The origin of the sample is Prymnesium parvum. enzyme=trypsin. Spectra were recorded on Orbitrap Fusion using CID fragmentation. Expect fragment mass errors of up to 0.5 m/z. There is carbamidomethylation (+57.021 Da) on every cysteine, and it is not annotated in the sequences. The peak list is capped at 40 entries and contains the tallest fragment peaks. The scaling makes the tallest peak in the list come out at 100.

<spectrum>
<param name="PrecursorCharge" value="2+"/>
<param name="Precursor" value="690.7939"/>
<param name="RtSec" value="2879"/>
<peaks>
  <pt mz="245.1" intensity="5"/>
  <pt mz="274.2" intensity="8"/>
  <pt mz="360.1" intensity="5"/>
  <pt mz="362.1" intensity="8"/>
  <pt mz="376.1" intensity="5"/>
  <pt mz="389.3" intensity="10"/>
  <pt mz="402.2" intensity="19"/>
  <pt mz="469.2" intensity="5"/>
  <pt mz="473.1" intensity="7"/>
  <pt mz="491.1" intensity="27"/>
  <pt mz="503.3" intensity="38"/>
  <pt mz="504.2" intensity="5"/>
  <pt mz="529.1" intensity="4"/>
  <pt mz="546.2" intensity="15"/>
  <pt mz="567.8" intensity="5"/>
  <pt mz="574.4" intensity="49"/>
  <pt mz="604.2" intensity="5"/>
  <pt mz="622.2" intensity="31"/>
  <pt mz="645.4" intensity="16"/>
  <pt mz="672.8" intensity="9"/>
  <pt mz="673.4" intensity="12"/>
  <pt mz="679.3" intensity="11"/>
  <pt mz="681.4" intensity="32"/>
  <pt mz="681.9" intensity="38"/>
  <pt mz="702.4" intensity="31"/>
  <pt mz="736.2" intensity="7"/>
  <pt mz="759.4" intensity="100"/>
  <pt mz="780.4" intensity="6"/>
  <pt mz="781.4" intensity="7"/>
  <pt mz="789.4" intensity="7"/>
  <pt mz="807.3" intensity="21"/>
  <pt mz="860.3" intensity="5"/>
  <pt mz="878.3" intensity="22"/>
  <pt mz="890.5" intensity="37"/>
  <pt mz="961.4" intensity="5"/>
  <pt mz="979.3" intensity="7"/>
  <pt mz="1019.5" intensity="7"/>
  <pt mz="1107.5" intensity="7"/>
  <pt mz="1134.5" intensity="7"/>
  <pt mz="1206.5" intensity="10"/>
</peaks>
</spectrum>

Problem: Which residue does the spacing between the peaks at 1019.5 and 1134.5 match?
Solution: The residue mass of aspartate (D) is 115.0, which matches the gap of 115.0.

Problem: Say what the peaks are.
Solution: y8 at 759.4; y5 at 574.4; p-H2O++ at 681.9; y4 at 503.3; y9 at 890.5; b5 at 622.2; y7 at 702.4; b4 at 491.1; b9 at 878.3; b8 at 807.3; y3 at 402.2; y6 at 645.4; b6 at 679.3; b12 at 1206.5; y2 at 274.2; b3 at 362.1; y10 at 1019.5; b8-H2O at 789.4; y11 at 1134.5; b11 at 1107.5; b4-H2O at 473.1; b10 at 979.3; b7 at 736.2; b10-H2O at 961.4; b9-H2O at 860.3; b5-H2O at 604.2; y4 13C at 504.2; y11++ at 567.8

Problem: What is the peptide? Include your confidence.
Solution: MDDEMGGAATQVR - almost certain

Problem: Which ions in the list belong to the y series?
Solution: y2, y3, y4, y5, y6, y7, y8, y9, y10 and y11.

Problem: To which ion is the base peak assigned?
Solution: That peak, m/z 759.4, is y8: the last 8 residues (GGAATQVR), charge 1+.